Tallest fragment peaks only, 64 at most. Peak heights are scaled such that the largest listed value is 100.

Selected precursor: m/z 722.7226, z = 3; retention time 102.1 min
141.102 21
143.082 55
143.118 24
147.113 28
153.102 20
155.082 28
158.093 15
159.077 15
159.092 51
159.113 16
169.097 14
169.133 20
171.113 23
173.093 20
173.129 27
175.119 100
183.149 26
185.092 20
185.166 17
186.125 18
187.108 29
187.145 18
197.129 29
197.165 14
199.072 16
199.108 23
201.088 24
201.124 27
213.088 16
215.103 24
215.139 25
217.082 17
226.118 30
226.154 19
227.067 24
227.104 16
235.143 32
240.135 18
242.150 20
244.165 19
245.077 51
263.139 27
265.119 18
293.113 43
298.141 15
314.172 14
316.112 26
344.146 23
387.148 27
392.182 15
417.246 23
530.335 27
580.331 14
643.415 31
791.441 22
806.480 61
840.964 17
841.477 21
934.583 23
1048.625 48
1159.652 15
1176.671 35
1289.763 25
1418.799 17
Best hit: AAEDVVYELQNKYLLLER
P(correct): 0.99
Modified residues: none
Elemental formula: C98H156N24O31
Monoisotopic mass: 2165.1368 Da
Matched intensity: 39%
Backbone bonds with an ion: 14 of 17
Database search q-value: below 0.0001
Species: Equus caballus
Order taken from the database: E3-D4, L16-E17
Ion assignments: y1 +R = 175.119 | y3 +LE = 417.246 | y4 +L = 530.335 | y5 +L = 643.415 | y6 +Y = 806.480 | y7 +K = 934.583 | y8 +N = 1048.625 | y9 +Q = 1176.671 | y10 +L = 1289.763 | y11 +E = 1418.799 | y12++ +Y = 791.441 | y13++ +V = 840.964 | b2 +AA = 143.082 | b4 +ED = 387.148 | y1-NH3 = 158.093 | y9-NH3 = 1159.652 | y9-NH3++ = 580.331 | int(DVV) = 314.172 | int(AED) = 316.112 | int(EDV) = 344.146 | int(VYE) = 392.182

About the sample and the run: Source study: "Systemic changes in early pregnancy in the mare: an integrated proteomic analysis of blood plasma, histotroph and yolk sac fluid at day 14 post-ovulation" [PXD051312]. The biological source of the sample is Equus caballus. Plasma lysed in Na2CO3 with inhibitors, sonicated, urea/thiourea denatured, reduced (DTT), alkylated (iodoacetamide), Lys-C/trypsin digested, lipids precipitated with formic acid, desalted; processed in batches of 12; LC-MS/MS on Orbitrap (Exactive Plus / Exploris 480). Digested with trypsin. Peptide fragmentation: HCD.